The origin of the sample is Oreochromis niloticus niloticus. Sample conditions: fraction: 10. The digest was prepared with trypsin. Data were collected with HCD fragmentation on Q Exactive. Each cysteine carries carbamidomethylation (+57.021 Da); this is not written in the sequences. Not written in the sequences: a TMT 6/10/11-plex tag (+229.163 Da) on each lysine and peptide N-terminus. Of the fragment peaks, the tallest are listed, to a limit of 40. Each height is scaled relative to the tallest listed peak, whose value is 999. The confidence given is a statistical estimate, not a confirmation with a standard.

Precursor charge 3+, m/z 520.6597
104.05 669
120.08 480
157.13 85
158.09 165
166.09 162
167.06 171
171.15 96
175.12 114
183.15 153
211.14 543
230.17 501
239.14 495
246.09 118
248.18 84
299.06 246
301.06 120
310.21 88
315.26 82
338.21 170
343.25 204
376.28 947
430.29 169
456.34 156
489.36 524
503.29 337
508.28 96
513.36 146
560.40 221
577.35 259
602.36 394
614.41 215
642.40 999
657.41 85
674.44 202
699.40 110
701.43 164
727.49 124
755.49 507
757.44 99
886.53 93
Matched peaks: y1 +K at 376.28; y2 +L at 489.36; y3 +A at 560.40; y4 +N at 674.44; b1 +I at 343.25; b2 +L at 456.34; b3 +G at 513.36; b4 +E at 642.40; b5 +I at 755.49; b6 +M at 886.53; y4-NH3 at 657.41; a1 at 315.26; a4 at 614.41; a5 at 727.49; internal MN at 246.09; imm. M at 104.05; whole tag at 230.17
Best match: ILGEIMNALK
Conf.: firm
PTMs: only the fixed ones | Formula: C65[13C]8H128N14[15N]2O18S | Precursor error: +3.2 ppm | Matched intensity: 55% | Backbone bonds with an ion: 9 of 9 | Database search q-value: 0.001 | Precursor neutral mass: 1558.957 Da | Order taken from the database: none